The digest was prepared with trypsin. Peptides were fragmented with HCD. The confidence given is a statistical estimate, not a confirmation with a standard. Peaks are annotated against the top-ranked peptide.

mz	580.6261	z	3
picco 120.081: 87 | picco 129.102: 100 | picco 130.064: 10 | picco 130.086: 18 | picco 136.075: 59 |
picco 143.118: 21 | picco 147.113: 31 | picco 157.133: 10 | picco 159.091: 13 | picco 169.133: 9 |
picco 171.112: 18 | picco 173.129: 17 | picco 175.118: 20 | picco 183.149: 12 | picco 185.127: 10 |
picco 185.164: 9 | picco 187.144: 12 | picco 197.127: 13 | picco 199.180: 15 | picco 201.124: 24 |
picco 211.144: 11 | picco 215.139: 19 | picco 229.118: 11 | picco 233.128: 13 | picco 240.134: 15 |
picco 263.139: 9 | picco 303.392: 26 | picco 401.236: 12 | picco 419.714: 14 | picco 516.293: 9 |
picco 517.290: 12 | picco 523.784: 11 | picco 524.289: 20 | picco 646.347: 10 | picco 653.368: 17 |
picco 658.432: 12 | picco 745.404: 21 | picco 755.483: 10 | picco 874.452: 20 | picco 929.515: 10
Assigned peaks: y1 +K at 147.113 | y4 +EQI at 517.290 | y6 +DL at 745.404 | y7 +E at 874.452 | y1-18 at 129.102 | y1-17 at 130.086 | a2 at 233.128 | imm. Y at 136.075 | imm. W at 159.091
Sequence: PYKQWYEDLEQIK
Posterior probability: 0.90
Modified residues: none | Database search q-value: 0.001